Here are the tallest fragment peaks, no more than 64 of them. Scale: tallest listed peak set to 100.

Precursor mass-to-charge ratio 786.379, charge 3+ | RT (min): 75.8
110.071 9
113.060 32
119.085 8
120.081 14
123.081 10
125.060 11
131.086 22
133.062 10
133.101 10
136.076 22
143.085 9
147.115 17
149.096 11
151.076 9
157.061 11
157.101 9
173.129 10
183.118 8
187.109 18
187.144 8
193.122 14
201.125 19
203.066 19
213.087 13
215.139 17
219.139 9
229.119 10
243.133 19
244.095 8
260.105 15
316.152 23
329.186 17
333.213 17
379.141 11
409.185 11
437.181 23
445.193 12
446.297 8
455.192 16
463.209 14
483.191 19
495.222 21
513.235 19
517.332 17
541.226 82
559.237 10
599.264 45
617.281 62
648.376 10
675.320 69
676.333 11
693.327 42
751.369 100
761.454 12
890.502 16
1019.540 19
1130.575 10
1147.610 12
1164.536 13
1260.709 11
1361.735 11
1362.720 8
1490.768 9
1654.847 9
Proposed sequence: SDLEMQYETLQEELMALK(+58.01)K (0.70)
Neutral mass: 2356.115 Da
Marked peaks:
- 136.076: Imm-Y
- 147.115: y1
- 203.066: b2
- 215.139: y3-NH3++
- 316.152: b3
- 333.213: y2
- 445.193: b4
- 446.297: y3
- 517.332: y4
- 648.376: y5
- 761.454: y6
- 890.502: y7
- 1019.540: y8
- 1130.575: y9-NH3
- 1147.610: y9
- 1260.709: y10
- 1361.735: y11
- 1490.768: y12

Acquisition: Source species: Homo sapiens. Recorded for this sample: material: laser-microdissected kidney biopsy tissue (FFPE); clinical group: idiopathic nephrotic syndrome. Digestion protease: trypsin. Note that the data were acquired on Orbitrap Exploris 480 with HCD fragmentation.